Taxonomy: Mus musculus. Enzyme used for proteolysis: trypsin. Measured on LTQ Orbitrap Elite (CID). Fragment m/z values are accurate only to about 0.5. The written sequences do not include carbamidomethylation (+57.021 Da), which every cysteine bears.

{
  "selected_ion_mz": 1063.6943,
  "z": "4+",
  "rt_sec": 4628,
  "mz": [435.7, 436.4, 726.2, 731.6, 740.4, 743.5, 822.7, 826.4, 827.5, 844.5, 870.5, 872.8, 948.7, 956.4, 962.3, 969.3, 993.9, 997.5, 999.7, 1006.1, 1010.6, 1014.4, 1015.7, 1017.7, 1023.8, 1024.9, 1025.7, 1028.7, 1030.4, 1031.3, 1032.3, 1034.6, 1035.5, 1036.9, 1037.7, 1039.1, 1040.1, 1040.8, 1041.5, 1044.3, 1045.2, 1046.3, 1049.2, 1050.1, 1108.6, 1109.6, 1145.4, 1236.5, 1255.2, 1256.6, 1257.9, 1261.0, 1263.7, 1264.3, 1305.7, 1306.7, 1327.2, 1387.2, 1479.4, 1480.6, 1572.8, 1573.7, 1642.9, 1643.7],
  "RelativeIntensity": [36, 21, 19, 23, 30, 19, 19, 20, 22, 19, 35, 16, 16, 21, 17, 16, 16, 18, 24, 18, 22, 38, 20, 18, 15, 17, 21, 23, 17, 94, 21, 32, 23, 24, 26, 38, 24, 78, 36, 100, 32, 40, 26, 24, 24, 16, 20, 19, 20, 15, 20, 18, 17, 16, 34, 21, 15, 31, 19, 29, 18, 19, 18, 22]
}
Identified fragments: y(8) (870.5), y(8)²⁺ (435.7), y(10) (1108.6), y(22)²⁺ (1255.2), y(23)²⁺ (1305.7), y(24)²⁺ (1387.2), b(14)²⁺ (740.4), b(18)²⁺ (993.9), b(28)²⁺ (1572.8), y(10)-H3PO4 (1010.6), y(23)-H3PO4²⁺ (1256.6), b(9)-H2O (1046.3), b(30)-H3PO4²⁺ (1642.9), b(14) or y(27)²⁺ (1479.4), precursor-H3PO4⁴⁺ (1039.1)
Rank 1: HTSDYEDTDTEGGAYTDQELDETLNDEVGT(ph)PPESAITR, probability 0.45 / HTSDYEDTDTEGGAYTDQELDET(ph)LNDEVGTPPESAITR, probability 0.05 / something unlisted, probability 0.50
These differ only in where the modification sits.
Neutral mass: 4250.748 Da